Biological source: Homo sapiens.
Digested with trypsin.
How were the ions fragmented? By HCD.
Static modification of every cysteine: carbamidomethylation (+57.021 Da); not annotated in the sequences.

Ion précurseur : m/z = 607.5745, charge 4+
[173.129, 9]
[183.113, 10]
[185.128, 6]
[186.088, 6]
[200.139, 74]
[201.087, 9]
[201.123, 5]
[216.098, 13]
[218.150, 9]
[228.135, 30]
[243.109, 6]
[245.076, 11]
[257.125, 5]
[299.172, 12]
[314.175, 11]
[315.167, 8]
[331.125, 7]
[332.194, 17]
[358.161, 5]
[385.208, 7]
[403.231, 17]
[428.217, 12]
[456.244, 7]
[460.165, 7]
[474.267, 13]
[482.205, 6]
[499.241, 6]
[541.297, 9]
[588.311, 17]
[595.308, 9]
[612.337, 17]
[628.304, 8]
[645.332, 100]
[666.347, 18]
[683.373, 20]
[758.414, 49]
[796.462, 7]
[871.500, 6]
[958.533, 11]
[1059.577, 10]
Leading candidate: NIAELAALSQDELTSILGNAANAK, 99%
Modified residues: none
Chemical formula: C103H175N29O38
Monoisotopic mass: 2426.2653 Da
Precursor error: +1.5 ppm
Share of listed intensity explained: 92%
Backbone bonds with an ion: 17 of 23
Source protein: DNA repair endonuclease XPF (ERCC4, Q92889)
Taxon: Homo sapiens
Measured neutral mass: 2426.269 Da
Order not fixed by the main ion series: N1-I2, S9-L13, A23-K24
Matched peaks: {"185.128": "IA internal", "186.088": "NA internal", "200.139": "a2", "201.087": "AE internal", "201.123": "y2-NH3", "216.098": "SQ internal", "218.150": "y2", "228.135": "b2", "243.109": "GNA internal", "245.076": "DE internal", "257.125": "NAA internal", "299.172": "b3", "315.167": "y3-NH3", "331.125": "SQD internal", "332.194": "y3", "358.161": "DEL internal", "385.208": "AELA internal", "403.231": "y4", "428.217": "b4", "460.165": "SQDE internal", "474.267": "y5", "541.297": "b5", "588.311": "y6", "595.308": "b6-NH3", "612.337": "b6", "628.304": "y7-NH3", "645.332": "y7", "666.347": "b7-NH3", "683.373": "b7", "758.414": "y8", "796.462": "b8", "871.500": "y9", "958.533": "y10", "1059.577": "y11"}